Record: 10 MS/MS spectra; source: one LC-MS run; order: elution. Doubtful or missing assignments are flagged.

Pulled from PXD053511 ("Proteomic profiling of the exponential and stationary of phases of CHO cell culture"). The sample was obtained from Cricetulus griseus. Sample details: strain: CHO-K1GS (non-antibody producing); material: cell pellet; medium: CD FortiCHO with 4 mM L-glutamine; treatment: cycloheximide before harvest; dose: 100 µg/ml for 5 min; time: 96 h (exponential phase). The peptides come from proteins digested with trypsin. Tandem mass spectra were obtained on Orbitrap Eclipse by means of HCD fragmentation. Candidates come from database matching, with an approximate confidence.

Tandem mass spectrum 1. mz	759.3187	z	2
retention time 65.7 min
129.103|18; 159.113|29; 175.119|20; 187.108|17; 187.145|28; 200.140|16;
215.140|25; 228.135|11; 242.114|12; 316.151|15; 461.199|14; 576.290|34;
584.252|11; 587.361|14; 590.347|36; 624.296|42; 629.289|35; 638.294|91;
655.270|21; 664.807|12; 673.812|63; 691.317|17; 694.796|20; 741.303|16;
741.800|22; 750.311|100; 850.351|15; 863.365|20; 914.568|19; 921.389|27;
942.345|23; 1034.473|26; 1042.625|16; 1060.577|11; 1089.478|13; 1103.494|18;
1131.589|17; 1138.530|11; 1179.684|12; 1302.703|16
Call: EQFLDGDDWTNR, carrying a sodium ion in place of a proton (+21.982 Da) at an undetermined site
Conf.: 35%
Precursor neutral mass: 1516.623 Da
Explained peaks:
129.103|18 <n/a>; 159.113|29 <n/a>; 175.119|20 <y1>; 187.108|17 <n/a>; 187.145|28 <n/a>; 200.140|16 <n/a>;
215.140|25 <n/a>; 228.135|11 <n/a>; 242.114|12 <n/a>; 316.151|15 <n/a>; 461.199|14 <n/a>; 576.290|34 <y4>;
584.252|11 <n/a>; 587.361|14 <n/a>; 590.347|36 <n/a>; 624.296|42 <n/a>; 629.289|35 <n/a>; 638.294|91 <n/a>;
655.270|21 <b5>; 664.807|12 <n/a>; 673.812|63 <n/a>; 691.317|17 <y5>; 694.796|20 <y11(2+)>; 741.303|16 <n/a>;
741.800|22 <n/a>; 750.311|100 <p-H2O(2+)>; 850.351|15 <n/a>; 863.365|20 <y7>; 914.568|19 <n/a>; 921.389|27 <n/a>;
942.345|23 <b8>; 1034.473|26 <n/a>; 1042.625|16 <n/a>; 1060.577|11 <n/a>; 1089.478|13 <n/a>; 1103.494|18 <n/a>;
1131.589|17 <n/a>; 1138.530|11 <n/a>; 1179.684|12 <n/a>; 1302.703|16 <n/a>

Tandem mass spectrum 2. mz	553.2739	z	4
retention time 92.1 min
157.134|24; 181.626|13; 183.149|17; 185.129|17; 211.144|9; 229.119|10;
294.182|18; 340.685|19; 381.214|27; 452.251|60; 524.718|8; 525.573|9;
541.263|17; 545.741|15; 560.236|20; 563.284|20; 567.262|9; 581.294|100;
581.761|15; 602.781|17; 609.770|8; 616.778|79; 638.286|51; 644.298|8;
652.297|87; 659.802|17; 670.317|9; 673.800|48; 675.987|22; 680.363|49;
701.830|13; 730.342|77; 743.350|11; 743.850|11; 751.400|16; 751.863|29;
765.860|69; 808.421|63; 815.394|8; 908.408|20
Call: LAPITNDPTEAAAVGAVEASFK + a calcium ion in place of two protons (+37.947 Da) (site open)
Conf.: 90%
Precursor neutral mass: 2209.066 Da
Explained peaks:
157.134|24 <a2>; 181.626|13 <n/a>; 183.149|17 <n/a>; 185.129|17 <b2>; 211.144|9 <n/a>; 229.119|10 <n/a>;
294.182|18 <y2>; 340.685|19 <y6(2+)>; 381.214|27 <y3>; 452.251|60 <y4>; 524.718|8 <n/a>; 525.573|9 <n/a>;
541.263|17 <int. PITND>; 545.741|15 <n/a>; 560.236|20 <n/a>; 563.284|20 <y5-H2O>; 567.262|9 <n/a>; 581.294|100 <y5>;
581.761|15 <n/a>; 602.781|17 <n/a>; 609.770|8 <n/a>; 616.778|79 <n/a>; 638.286|51 <n/a>; 644.298|8 <y13(2+)>;
652.297|87 <n/a>; 659.802|17 <n/a>; 670.317|9 <n/a>; 673.800|48 <n/a>; 675.987|22 <n/a>; 680.363|49 <y6>;
701.830|13 <n/a>; 730.342|77 <n/a>; 743.350|11 <y15(2+)>; 743.850|11 <y15(2+) isotope>; 751.400|16 <y7>; 751.863|29 <n/a>;
765.860|69 <n/a>; 808.421|63 <y8>; 815.394|8 <n/a>; 908.408|20 <y18(2+)>

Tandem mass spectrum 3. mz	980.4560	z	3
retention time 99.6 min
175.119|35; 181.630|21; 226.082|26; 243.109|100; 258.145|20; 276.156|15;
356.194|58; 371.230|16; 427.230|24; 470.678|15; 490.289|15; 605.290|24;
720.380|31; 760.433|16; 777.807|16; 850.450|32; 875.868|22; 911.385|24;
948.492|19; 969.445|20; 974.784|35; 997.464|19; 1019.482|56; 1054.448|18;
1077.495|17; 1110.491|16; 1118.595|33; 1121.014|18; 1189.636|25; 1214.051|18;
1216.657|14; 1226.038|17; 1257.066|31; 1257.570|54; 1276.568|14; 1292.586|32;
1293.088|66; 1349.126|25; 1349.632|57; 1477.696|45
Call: NQLASWSDPTEETGPVAGILDTETLEK with a calcium ion in place of two protons (+37.947 Da); the site is not settled
Conf.: 40%
Precursor neutral mass: 2938.346 Da
Explained peaks:
175.119|35 <n/a>; 181.630|21 <n/a>; 226.082|26 <b2-NH3>; 243.109|100 <b2>; 258.145|20 <y2-H2O>; 276.156|15 <y2>;
356.194|58 <b3>; 371.230|16 <y3-H2O>; 427.230|24 <b4>; 470.678|15 <n/a>; 490.289|15 <y4>; 605.290|24 <n/a>;
720.380|31 <y6>; 760.433|16 <n/a>; 777.807|16 <n/a>; 850.450|32 <n/a>; 875.868|22 <n/a>; 911.385|24 <n/a>;
948.492|19 <y8>; 969.445|20 <n/a>; 974.784|35 <p-NH3(3+)>; 997.464|19 <n/a>; 1019.482|56 <n/a>; 1054.448|18 <n/a>;
1077.495|17 <n/a>; 1110.491|16 <n/a>; 1118.595|33 <y10>; 1121.014|18 <n/a>; 1189.636|25 <y11>; 1214.051|18 <n/a>;
1216.657|14 <n/a>; 1226.038|17 <n/a>; 1257.066|31 <y23(2+)>; 1257.570|54 <y23(2+) isotope>; 1276.568|14 <n/a>; 1292.586|32 <y24(2+)>;
1293.088|66 <y24(2+) isotope>; 1349.126|25 <y25(2+)>; 1349.632|57 <y25(2+) isotope>; 1477.696|45 <n/a>

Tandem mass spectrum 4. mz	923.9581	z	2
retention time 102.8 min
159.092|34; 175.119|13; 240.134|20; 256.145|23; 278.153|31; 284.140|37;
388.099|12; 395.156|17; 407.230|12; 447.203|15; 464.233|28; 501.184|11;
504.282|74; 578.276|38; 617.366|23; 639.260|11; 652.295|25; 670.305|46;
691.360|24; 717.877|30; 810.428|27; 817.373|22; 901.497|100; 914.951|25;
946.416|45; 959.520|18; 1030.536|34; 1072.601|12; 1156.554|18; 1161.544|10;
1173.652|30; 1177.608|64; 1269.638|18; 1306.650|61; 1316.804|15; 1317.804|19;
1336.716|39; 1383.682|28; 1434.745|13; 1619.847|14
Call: EAT(-h2o)EKEFEPLLNWMK
Conf.: 65%
Alternatives: EATE(-h2o)KEFEPLLNWMK, 10%; E(-h2o)ATEKEFEPLLNWMK, 10%
The peaks do not settle the modification site.
From protein: Endoplasmin (Hsp90b1, G3HQM6) | Protein positions: 609-623 | Precursor neutral mass: 1845.902 Da
Explained peaks under the best match:
159.092|34 <imm W>; 175.119|13 <n/a>; 240.134|20 <n/a>; 256.145|23 <n/a>; 278.153|31 <y2>; 284.140|37 <n/a>;
388.099|12 <n/a>; 395.156|17 <b4-H2O>; 407.230|12 <n/a>; 447.203|15 <y3-NH3>; 464.233|28 <y3>; 501.184|11 <n/a>;
504.282|74 <n/a>; 578.276|38 <y4>; 617.366|23 <n/a>; 639.260|11 <n/a>; 652.295|25 <b6-H2O>; 670.305|46 <b6>;
691.360|24 <y5>; 717.877|30 <y11(2+)>; 810.428|27 <n/a>; 817.373|22 <b7>; 901.497|100 <y7>; 914.951|25 <p-H2O(2+)>;
946.416|45 <b8>; 959.520|18 <n/a>; 1030.536|34 <y8>; 1072.601|12 <n/a>; 1156.554|18 <b10>; 1161.544|10 <n/a>;
1173.652|30 <n/a>; 1177.608|64 <y9>; 1269.638|18 <b11>; 1306.650|61 <y10>; 1316.804|15 <n/a>; 1317.804|19 <n/a>;
1336.716|39 <n/a>; 1383.682|28 <b12>; 1434.745|13 <y11>; 1619.847|14 <n/a>

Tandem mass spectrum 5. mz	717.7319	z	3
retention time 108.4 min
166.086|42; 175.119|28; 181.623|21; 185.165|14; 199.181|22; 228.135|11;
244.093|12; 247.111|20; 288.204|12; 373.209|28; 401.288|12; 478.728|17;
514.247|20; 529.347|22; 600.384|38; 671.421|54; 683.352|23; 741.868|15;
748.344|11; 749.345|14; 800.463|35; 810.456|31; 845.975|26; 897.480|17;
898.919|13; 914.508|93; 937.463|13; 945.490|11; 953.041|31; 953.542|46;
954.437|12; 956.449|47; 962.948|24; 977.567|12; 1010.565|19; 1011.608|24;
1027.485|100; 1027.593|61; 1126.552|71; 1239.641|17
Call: no peptide assigned
Precursor neutral mass: 2150.174 Da

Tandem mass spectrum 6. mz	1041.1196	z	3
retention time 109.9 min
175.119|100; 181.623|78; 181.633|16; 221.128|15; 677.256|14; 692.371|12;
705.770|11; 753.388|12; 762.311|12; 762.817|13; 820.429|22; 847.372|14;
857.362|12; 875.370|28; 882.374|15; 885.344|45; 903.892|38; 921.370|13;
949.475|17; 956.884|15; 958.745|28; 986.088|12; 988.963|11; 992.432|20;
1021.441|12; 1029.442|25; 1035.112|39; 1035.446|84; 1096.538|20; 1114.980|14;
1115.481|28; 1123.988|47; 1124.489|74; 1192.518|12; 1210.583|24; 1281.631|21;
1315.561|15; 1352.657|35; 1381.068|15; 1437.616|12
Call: unidentified
Precursor neutral mass: 3120.337 Da

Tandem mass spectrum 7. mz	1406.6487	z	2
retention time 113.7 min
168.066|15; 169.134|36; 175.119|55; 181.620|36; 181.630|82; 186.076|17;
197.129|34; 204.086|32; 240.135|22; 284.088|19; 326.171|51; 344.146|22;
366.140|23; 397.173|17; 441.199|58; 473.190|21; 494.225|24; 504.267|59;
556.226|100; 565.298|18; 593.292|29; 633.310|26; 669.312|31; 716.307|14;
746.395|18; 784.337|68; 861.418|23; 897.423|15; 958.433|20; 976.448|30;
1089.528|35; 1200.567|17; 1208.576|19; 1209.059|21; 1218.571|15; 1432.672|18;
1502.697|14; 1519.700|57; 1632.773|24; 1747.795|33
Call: D(-h2o)GELPVEDDIDLSDVELDDLEKDEL
Conf.: 80%
Alternatives: DGE(-h2o)LPVEDDIDLSDVELDDLEKDEL, 5%
The peaks do not settle the modification site.
Precursor neutral mass: 2811.283 Da
Explained peaks under the best match:
168.066|15 <n/a>; 169.134|36 <n/a>; 175.119|55 <n/a>; 181.620|36 <n/a>; 181.630|82 <n/a>; 186.076|17 <n/a>;
197.129|34 <n/a>; 204.086|32 <n/a>; 240.135|22 <n/a>; 284.088|19 <b3>; 326.171|51 <int. PVE>; 344.146|22 <int. VED>;
366.140|23 <n/a>; 397.173|17 <b4>; 441.199|58 <int. PVED>; 473.190|21 <int. EDDI>; 494.225|24 <b5>; 504.267|59 <y4>;
556.226|100 <int. PVEDD>; 565.298|18 <a6>; 593.292|29 <b6>; 633.310|26 <y5>; 669.312|31 <int. PVEDDI>; 716.307|14 <n/a>;
746.395|18 <y6>; 784.337|68 <n/a>; 861.418|23 <y7>; 897.423|15 <n/a>; 958.433|20 <y8-H2O>; 976.448|30 <y8>;
1089.528|35 <y9>; 1200.567|17 <y10-H2O>; 1208.576|19 <n/a>; 1209.059|21 <n/a>; 1218.571|15 <y10>; 1432.672|18 <y12>;
1502.697|14 <n/a>; 1519.700|57 <y13>; 1632.773|24 <y14>; 1747.795|33 <n/a>

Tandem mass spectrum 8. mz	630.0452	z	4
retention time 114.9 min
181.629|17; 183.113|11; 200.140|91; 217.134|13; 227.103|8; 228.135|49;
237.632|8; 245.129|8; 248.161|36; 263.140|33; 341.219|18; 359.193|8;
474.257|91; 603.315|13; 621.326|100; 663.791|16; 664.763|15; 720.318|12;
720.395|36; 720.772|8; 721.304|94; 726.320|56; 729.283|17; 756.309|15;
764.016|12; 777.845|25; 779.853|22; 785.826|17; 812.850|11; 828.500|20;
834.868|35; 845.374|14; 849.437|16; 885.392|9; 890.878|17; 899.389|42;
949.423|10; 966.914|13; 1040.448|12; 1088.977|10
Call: NIIPFDQMTIDDLNEVFPETK, carrying a calcium ion in place of two protons (+37.947 Da) at an undetermined site
Conf.: 90%
From protein: ATP synthase peripheral stalk subunit d, mitochondrial (Atp5pd, G3GTF9) | Protein positions: 124-144 | Precursor neutral mass: 2516.152 Da
Explained peaks:
181.629|17 <n/a>; 183.113|11 <n/a>; 200.140|91 <a2>; 217.134|13 <int. PF-CO>; 227.103|8 <int. PE>; 228.135|49 <b2>;
237.632|8 <y4(2+)>; 245.129|8 <int. PF>; 248.161|36 <y2>; 263.140|33 <n/a>; 341.219|18 <b3>; 359.193|8 <y3-H2O>;
474.257|91 <y4>; 603.315|13 <y5-H2O>; 621.326|100 <y5>; 663.791|16 <n/a>; 664.763|15 <n/a>; 720.318|12 <y12-H2O(2+)>;
720.395|36 <y6>; 720.772|8 <n/a>; 721.304|94 <n/a>; 726.320|56 <n/a>; 729.283|17 <n/a>; 756.309|15 <n/a>;
764.016|12 <n/a>; 777.845|25 <n/a>; 779.853|22 <y13(2+)>; 785.826|17 <n/a>; 812.850|11 <n/a>; 828.500|20 <n/a>;
834.868|35 <n/a>; 845.374|14 <y14(2+)>; 849.437|16 <y7>; 885.392|9 <n/a>; 890.878|17 <n/a>; 899.389|42 <n/a>;
949.423|10 <n/a>; 966.914|13 <y16(2+)>; 1040.448|12 <y17(2+)>; 1088.977|10 <y18(2+)>

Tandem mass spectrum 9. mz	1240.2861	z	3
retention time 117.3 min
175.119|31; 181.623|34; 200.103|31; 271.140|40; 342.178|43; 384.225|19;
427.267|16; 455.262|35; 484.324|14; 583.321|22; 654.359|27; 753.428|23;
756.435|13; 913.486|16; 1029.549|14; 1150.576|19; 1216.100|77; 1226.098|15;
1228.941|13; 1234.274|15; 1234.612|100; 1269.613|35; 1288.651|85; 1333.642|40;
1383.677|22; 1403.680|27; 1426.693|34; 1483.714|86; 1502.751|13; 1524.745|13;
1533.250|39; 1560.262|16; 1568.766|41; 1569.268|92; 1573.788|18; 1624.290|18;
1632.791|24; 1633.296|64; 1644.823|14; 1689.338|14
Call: none found
Precursor neutral mass: 3717.836 Da

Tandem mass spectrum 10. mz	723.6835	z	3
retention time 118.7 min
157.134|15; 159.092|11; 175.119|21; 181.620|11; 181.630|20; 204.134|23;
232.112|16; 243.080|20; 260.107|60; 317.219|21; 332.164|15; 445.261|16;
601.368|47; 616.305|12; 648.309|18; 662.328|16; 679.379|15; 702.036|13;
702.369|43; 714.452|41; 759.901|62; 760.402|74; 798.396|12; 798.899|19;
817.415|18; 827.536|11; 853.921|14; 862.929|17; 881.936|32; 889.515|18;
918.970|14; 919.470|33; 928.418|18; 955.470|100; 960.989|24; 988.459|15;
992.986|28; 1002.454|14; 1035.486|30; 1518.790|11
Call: VC(cam)FEDPEWEQLIGQVLGK + a sodium ion in place of a proton (+21.982 Da) (site open)
Conf.: 90%
Precursor neutral mass: 2168.029 Da
Explained peaks:
157.134|15 <n/a>; 159.092|11 <imm W>; 175.119|21 <n/a>; 181.620|11 <n/a>; 181.630|20 <n/a>; 204.134|23 <y2>;
232.112|16 <a2>; 243.080|20 <n/a>; 260.107|60 <b2>; 317.219|21 <y3>; 332.164|15 <n/a>; 445.261|16 <n/a>;
601.368|47 <y6>; 616.305|12 <n/a>; 648.309|18 <n/a>; 662.328|16 <n/a>; 679.379|15 <n/a>; 702.036|13 <n/a>;
702.369|43 <y12-H2O(2+)>; 714.452|41 <y7>; 759.901|62 <y13(2+)>; 760.402|74 <y13(2+) isotope>; 798.396|12 <n/a>; 798.899|19 <n/a>;
817.415|18 <y14(2+)>; 827.536|11 <y8>; 853.921|14 <n/a>; 862.929|17 <n/a>; 881.936|32 <y15(2+)>; 889.515|18 <n/a>;
918.970|14 <n/a>; 919.470|33 <n/a>; 928.418|18 <n/a>; 955.470|100 <y16(2+)>; 960.989|24 <n/a>; 988.459|15 <n/a>;
992.986|28 <n/a>; 1002.454|14 <n/a>; 1035.486|30 <y17(2+)>; 1518.790|11 <y13>